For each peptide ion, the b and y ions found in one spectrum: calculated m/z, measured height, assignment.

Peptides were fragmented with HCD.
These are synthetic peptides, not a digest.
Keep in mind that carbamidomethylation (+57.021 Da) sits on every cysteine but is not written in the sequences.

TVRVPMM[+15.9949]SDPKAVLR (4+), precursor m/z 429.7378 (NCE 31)
175.119 31 y1
179.116 1 b3++
201.123 4 b2
228.650 2 b4++
277.176 10 b5++
288.203 4 y2
293.705 6 y5++
342.232 100 y6++
342.697 2 b6++
357.224 15 b3
387.271 9 y3
416.214 5 b7++
443.261 3 y8++
456.293 24 b4
458.309 65 y4
516.779 11 y9++
538.965 7 y14+++
553.346 2 b5
582.299 4 y10++
586.404 25 y5
630.826 2 y11++
683.456 12 y6
684.386 17 b6
885.515 1 y8

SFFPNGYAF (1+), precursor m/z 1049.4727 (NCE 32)
166.086 7 y1
235.108 69 b2
237.123 15 y2
382.176 17 b3
400.187 5 y3
650.293 36 b6
668.304 100 y6
813.357 5 b7
815.372 25 y7
884.394 5 b8

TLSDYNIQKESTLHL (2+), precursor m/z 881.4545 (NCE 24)
215.139 17 b2
269.161 71 y2
302.171 4 b3
382.245 9 y3
417.198 9 b4
483.293 7 y4
534.806 1 y9++
570.325 15 y5
580.261 5 b5
591.828 5 y10++
673.359 32 y11++
694.304 9 b6
699.367 13 y6
730.873 13 y12++
747.378 2 b13++
774.389 88 y13++
807.388 21 b7
815.907 100 b14++
827.462 21 y7
830.931 8 y14++
935.447 7 b8
955.521 29 y8
1063.542 3 b9
1068.605 13 y9
1182.648 22 y10
1192.584 11 b10
1279.616 6 b11
1345.711 9 y11
1380.664 6 b12
1460.738 3 y12
1493.748 34 b13
1547.770 15 y13

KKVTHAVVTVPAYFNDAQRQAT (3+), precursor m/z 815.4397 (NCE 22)
120.066 11 y1
129.102 5 b2++
191.103 6 y2
382.742 3 b7++
432.277 7 b8++
475.262 16 y4
482.801 20 b9++
525.752 3 y9++
532.335 100 b10++
580.861 10 b11++
603.321 10 y5
607.283 4 y10++
616.380 20 b12++
674.358 10 y6
691.328 65 y12++
697.911 23 b13++
740.863 7 y13++
771.446 20 b14++
789.385 16 y7
791.386 4 y14++
828.467 8 b15++
863.546 7 b8
885.981 6 b16++
903.428 20 y8
921.499 5 b17++
985.528 20 b18++
1050.496 17 y9
1063.662 48 b10
1213.560 6 y10
1381.650 18 y12

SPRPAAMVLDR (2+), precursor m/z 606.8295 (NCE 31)
175.119 100 y1
185.092 6 b2
290.146 3 y2
341.193 32 b3
356.184 2 b7++
403.230 3 y3
405.718 4 b8++
436.737 7 y8++
502.298 2 y4
509.283 1 b5
514.787 19 y9++
519.774 3 b10++
563.313 11 y10++
580.320 6 b6
633.339 5 y5
704.376 5 y6
711.361 15 b7
775.413 4 y7
810.429 20 b8
872.466 81 y8
923.513 10 b9
1038.540 63 b10

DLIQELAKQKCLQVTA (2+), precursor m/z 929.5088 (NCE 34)
191.103 16 y2
229.118 100 b2
290.171 3 y3
342.202 48 b3
418.230 4 y4
470.261 18 b4
599.304 42 b5
630.361 1 y11++
664.356 9 b11++
712.388 18 b6
720.898 3 b12++
758.911 2 y13++
783.425 11 b7
784.927 9 b13++
815.453 3 y14++
819.439 8 y7
834.461 4 b14++
911.520 3 b8
947.498 4 y8
1039.578 10 b9
1075.593 10 y9
1146.630 9 y10
1167.673 3 b10
1259.714 5 y11
1327.704 3 b11
1388.757 2 y12
1440.788 1 b12

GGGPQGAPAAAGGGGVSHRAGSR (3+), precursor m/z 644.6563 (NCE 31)
175.119 1 y1
269.124 1 b4
319.172 2 y3
390.210 1 y4
397.183 3 b5
454.204 1 b6
525.242 7 b7
549.282 2 y12++
584.800 3 y13++
620.319 4 y14++
655.837 1 y15++
704.364 100 y16++
739.882 11 y17++
768.393 37 y18++
832.422 5 y19++
880.949 1 y20++

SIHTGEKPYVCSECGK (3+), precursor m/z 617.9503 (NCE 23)
201.123 5 b2
338.182 32 b3
364.165 4 y3
370.639 4 y6++
439.230 14 b4
507.256 7 b9++
550.231 19 y9++
556.790 14 b10++
580.240 7 y5
614.278 5 y10++
625.294 4 b6
636.806 6 b11++
707.310 42 y12++
740.270 17 y6
744.843 4 b13++
753.389 6 b7
757.834 100 y13++
824.858 2 b14++
826.364 40 y14++
839.339 9 y7
1002.402 3 y8
1099.455 5 y9